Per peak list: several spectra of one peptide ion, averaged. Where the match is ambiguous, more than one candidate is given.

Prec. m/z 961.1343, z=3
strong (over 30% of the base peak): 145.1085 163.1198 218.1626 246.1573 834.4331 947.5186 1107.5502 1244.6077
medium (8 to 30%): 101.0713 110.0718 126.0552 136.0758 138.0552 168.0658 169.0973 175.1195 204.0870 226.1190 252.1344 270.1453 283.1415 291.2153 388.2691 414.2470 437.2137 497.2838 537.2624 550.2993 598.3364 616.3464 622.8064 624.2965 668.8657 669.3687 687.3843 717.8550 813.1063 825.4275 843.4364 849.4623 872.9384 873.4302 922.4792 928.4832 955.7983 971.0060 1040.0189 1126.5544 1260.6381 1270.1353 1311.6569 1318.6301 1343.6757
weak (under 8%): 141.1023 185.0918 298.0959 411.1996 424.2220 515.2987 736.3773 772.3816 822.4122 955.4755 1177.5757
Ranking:
1) (itraq4)-TPATTASS(ph)PVTTAQVHC(cam)LPLSSSSTR 0.80
2) (itraq4)-TPATTAS(ph)SPVTTAQVHC(cam)LPLSSSSTR 0.20
Too few site-determining ions to place the modification firmly.
Protein match: Nuclear factor NF-kappa-B p105 subunit (Nfkb1, P25799) | Taxon: Mus musculus
What each peak is for the leading candidate: immonium Q (101.07), immonium H (110.07), internal PA-CO (141.10), whole tag (145.11), internal PA (169.10), y1+ (175.12), a1+ (218.16), b1+ (246.16), internal PAT-H2O (252.13), internal PAT (270.15), internal HC(cam) (298.10), b3+ (414.25), b4-H2O+ (497.28), b4+ (515.30), y5+ (537.26), b5-H2O+ (598.34), b5+ (616.35), y11++ (622.81), y6+ (624.30), b6-H2O+ (669.37), b6+ (687.38), y13++ (736.38), y15++ (822.41), y8+ (834.43), b8-H3PO4+ (843.44), y16++ (872.94), y16++ M+1 (873.43), y17++ (922.48), precursor-H3PO4+++ (928.48), y9+ (947.52), precursor-NH3+++ (955.48), precursor-NH3+++ M+1 (955.80), y18++ (971.01), y10+ (1107.55), y11+ (1244.61), y25++ (1318.63), y12+ (1343.68)

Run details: This sample is of Mus musculus origin. Method used for fragmentation: HCD.